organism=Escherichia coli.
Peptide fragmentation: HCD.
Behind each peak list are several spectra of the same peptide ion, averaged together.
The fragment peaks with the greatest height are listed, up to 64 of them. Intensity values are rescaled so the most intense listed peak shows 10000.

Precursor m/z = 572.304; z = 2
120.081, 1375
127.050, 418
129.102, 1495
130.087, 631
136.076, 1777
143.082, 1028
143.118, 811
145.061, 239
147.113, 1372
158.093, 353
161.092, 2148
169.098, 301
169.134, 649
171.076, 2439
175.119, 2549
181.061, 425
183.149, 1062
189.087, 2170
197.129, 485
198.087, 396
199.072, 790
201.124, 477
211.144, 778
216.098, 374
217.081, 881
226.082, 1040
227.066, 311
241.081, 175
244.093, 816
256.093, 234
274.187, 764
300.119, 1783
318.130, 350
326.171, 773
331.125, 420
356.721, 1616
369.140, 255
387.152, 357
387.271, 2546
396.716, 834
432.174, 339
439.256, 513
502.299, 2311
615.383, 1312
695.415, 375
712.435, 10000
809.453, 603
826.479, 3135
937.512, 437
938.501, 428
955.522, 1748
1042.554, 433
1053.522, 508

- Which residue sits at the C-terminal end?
  Arginine, i.e. R.

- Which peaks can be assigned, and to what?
  y1 175.12 | y2 274.19 | y3 387.27 | y4 502.30 | y5 615.38 | y6 712.44 | y6^2 356.72 | y7 826.48 | y8 955.52 | y9 1042.55 | b2 189.09 | b3 318.13 | b4 432.17 | y1-17 158.09 | y6-17 695.42 | y7-17 809.45 | y8-18 937.51 | y8-17 938.50 | b2-18 171.08 | b3-18 300.12 | a2 161.09 | internal-PI-28 183.15 | internal-SE-18 199.07 | internal-PI 211.14 | internal-EN-28 216.10 | internal-SE 217.08 | internal-EN-18 226.08 | internal-EN 244.09 | internal-PID 326.17 | internal-SEN 331.13 | internal-PIDL 439.26

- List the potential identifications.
  1) TSENPIDLVR, 99%

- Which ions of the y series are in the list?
  y1, y2, y3, y4, y5, y6, y7, y8 and y9.